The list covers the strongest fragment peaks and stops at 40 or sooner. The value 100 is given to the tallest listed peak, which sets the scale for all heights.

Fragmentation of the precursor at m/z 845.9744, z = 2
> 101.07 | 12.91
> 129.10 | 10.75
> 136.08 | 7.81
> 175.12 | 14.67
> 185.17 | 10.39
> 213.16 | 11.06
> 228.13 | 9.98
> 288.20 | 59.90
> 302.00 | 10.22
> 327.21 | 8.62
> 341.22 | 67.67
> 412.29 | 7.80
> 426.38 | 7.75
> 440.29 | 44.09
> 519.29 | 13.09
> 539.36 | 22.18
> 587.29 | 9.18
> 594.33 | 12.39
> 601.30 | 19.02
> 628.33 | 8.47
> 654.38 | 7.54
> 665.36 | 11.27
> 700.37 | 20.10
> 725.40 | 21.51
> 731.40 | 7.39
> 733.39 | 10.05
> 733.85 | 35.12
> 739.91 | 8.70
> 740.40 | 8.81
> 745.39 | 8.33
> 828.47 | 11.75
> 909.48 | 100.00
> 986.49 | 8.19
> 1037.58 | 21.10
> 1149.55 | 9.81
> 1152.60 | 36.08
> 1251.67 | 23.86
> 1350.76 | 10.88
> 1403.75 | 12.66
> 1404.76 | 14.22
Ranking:
1. VLQVVDKPSPPQDLR (confidence 0.90)
Modified residues: none | Theoretical neutral mass: 1689.9414 Da | Precursor mass error: -4.2 ppm | Explained intensity: 71% | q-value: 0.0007 | Species: Homo sapiens | Specificity: one end was not made by the enzyme | Residues the ladder does not order: V1-L2, P8-S9, P10-D13
Annotation:
909.48 y8+
341.22 b3+
288.20 y2+
440.29 b4+
1152.60 y10+
1251.67 y11+
539.36 b5+
725.40 y6+
1037.58 y9+
175.12 y1+
1404.76 b13+ iso1
519.29 y9++
101.07 imm Q
1403.75 b13+
213.16 b2+
185.17 a2+
228.13 internal QV
739.91 y13++
327.21 internal QVV
412.29 a4+
654.38 b6+
731.40 y13-NH3++

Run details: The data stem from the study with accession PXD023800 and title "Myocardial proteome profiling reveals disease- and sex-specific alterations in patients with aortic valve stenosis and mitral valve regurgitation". Sample species: Homo sapiens. The enzyme used for digestion was trypsin. Fragmented by HCD.